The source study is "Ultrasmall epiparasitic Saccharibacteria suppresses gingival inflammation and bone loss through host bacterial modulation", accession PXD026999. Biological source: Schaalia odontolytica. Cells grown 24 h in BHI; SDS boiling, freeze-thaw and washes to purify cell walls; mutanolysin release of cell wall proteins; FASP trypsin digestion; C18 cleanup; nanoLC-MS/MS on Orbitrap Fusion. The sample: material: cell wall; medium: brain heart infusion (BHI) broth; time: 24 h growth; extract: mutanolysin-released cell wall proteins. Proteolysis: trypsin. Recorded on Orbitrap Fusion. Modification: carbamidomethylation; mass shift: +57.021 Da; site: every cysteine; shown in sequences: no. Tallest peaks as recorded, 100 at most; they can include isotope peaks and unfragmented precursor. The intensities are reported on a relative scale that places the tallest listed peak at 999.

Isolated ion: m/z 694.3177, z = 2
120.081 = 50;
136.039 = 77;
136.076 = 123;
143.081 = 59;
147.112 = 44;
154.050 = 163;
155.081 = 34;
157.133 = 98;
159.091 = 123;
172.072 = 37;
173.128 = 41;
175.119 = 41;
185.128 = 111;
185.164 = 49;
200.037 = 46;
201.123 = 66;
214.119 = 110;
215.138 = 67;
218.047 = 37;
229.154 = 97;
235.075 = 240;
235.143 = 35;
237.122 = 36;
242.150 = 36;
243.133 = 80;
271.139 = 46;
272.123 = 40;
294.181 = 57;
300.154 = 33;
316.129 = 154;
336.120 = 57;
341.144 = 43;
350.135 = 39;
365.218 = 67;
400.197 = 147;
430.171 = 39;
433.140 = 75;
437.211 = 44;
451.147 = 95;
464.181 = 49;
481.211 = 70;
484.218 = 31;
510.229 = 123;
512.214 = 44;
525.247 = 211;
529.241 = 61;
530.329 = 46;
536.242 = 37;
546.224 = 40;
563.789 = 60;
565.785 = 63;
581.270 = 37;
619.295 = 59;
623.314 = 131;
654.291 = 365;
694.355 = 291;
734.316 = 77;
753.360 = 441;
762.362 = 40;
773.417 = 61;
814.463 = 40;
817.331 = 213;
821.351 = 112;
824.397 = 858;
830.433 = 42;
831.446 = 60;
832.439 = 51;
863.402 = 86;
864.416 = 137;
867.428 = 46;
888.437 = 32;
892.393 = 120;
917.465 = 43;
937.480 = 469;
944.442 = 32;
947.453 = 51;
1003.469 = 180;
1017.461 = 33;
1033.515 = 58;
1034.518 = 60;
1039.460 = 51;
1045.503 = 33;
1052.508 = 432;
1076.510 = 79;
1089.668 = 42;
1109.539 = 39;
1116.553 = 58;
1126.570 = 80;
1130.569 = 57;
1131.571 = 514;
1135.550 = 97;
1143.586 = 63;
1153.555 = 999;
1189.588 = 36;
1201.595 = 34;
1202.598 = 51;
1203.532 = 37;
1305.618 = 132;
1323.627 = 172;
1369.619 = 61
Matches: {"SM[Oxidation]TDLAVECAFK": "99%"}
Monoisotopic mass: 1386.6159 Da
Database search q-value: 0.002
Species: Schaalia odontolytica
Precursor neutral mass: 1386.621 Da
Residues the ladder does not order: S1-M2
Fragment annotation: y1 147.112, y2 294.181, y3 365.218, y4 525.247, y5 654.291, y6 753.360, y7 824.397, y8 937.480, y9 1052.508, y10 1153.555, b2 235.075, b3 336.120, b4 451.147, y10-18 1135.550, b3-64 272.123, b4-18 433.140, b5-18 546.224, internal LA-28 157.133, internal LA 185.128, internal DLA 300.154, immonium F 120.081